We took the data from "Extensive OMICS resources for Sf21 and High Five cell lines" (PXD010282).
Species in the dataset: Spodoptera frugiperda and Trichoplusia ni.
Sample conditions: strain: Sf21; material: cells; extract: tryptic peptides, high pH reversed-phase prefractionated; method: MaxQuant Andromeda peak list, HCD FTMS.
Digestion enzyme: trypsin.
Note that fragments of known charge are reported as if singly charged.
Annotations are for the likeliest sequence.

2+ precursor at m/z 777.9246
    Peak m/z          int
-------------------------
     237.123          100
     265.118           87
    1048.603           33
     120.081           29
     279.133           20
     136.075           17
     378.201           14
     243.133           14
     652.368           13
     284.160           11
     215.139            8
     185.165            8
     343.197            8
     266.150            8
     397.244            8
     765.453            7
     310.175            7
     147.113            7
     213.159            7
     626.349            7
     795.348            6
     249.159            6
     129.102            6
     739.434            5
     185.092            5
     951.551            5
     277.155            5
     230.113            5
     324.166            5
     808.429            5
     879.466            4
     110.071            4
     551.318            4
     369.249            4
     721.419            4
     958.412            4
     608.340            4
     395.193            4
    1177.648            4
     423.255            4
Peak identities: y1 +K 147.113; y2 +Y 310.175; y3 +L 423.255; y4 +Q 551.318; y5 +T 652.368; y6 +I 765.453; y8 +SV 951.551; y9 +P 1048.603; y10 +E 1177.648; b2 +TY 265.118; b3 +L 378.201; y1-H2O 129.102; a2 237.123; int PS 185.092; int VI-CO 185.165; int VI 213.159; int IT 215.139; int TQ 230.113; int LE 243.133; int YL-CO 249.159; int PSV-H2O 266.150; int YL 277.155; int PSV 284.160; int ITQ 343.197; int PSVI 397.244; int PSVITQ 626.349; imm Y 136.075
Sequence: TYLEPSVITQLYK
Estimated probability: 0.99
Other contenders: none close
Bond coverage: 10 of 12
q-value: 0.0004
Measured neutral mass: 1553.835 Da